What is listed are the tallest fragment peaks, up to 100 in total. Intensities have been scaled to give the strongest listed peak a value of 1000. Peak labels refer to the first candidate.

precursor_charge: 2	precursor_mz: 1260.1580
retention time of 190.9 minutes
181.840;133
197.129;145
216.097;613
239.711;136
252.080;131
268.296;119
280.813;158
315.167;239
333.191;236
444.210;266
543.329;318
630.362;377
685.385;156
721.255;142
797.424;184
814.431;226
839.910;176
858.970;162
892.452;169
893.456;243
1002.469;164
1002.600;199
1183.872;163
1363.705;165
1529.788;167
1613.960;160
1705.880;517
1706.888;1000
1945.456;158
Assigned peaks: y14 M+1 1706.888, b2 216.097, y14 1705.880, y5 630.362, y4 543.329, b4 444.210, b3 315.167, y2 333.191, b8 814.431, y7 892.452, int PV 197.129
First choice: TNVEVTGLPVFLDLEFDSPIWK
Certainty: highly likely
Not ruled out: nothing close
Chemical formula: C119H179N25O35 | Mass error: +0.8 ppm | Explained intensity: 58% | Cleavages seen: 8 of 21 | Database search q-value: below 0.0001 | Protein match: Hydrogenase/sulfur reductase, beta subunit (hydB-1, Q8KB98) | Position in protein: 211-232 | Precursor neutral mass: 2518.301 Da | Order not shown by the fragments: T1-N2, V5-L8, P9-E15, F16-D17, P19-I20, W21-K22

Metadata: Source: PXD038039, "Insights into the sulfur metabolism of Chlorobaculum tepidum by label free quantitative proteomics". Source species: Chlorobaculum tepidum TLS. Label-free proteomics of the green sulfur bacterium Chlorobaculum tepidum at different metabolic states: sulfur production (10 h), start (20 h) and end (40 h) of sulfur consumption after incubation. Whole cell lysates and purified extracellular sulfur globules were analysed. Sample conditions: material: whole cell lysate; time: 40 hours post incubation. Proteolysis: trypsin. Fragmentation method: HCD.